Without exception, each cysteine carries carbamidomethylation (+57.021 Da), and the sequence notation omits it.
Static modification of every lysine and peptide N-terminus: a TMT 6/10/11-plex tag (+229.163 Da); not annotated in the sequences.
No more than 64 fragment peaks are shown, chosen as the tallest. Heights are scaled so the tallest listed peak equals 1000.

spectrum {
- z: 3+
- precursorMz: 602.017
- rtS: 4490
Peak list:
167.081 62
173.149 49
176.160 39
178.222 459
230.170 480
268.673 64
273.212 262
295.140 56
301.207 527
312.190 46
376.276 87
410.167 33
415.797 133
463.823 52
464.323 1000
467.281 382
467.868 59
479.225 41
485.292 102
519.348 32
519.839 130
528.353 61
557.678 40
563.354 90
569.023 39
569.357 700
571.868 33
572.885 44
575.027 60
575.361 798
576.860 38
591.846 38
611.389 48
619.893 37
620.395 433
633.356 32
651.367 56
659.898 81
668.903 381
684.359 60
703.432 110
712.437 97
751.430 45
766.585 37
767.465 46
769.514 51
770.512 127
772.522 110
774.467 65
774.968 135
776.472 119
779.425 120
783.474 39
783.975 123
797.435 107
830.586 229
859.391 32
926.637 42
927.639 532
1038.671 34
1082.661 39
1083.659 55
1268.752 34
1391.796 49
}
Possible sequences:
- APS[+79.9663]PSQPPKK (probable)
Calculated mass: 1803.0264 Da; Backbone bonds with an ion: 7 of 9; Protein match: Sister chromatid cohesion protein PDS5 homolog B (Pds5b, Q4VA53); Species: Mus musculus; Precursor neutral mass: 1803.029 Da
What each peak is:
- 230.170: cleaved tag
- 273.212: a1
- 301.207: b1
- 376.276: y1
- 415.797: y3²⁺
- 464.323: y4²⁺
- 467.281: b3-H3PO4
- 519.839: y5-NH3²⁺
- 528.353: y5²⁺
- 563.354: y6-NH3²⁺
- 569.357: precursor-H3PO4³⁺
- 571.868: y6²⁺
- 611.389: y7-H2O²⁺
- 620.395: y7²⁺
- 651.367: b5-H3PO4
- 703.432: y9-H3PO4²⁺
- 779.425: b6-H3PO4
- 830.586: y3
- 859.391: b6-H2O
- 927.639: y4
- 1038.671: y5-NH3

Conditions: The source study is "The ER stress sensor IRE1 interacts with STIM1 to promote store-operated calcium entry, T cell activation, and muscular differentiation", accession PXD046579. The sample under study is from Mus musculus. Conditions of this sample: strain: mouse embryonic fibroblasts; material: cells; medium: 25 mM glucose medium; extract: Fe-NTA phosphopeptide enrichment; mixed genotypes: IRE1 knockout and IRE1 knockout with IRE1-HA re-expression. Proteins were subjected to digestion with trypsin. Fragmentation: HCD; instrument: Orbitrap Fusion Lumos.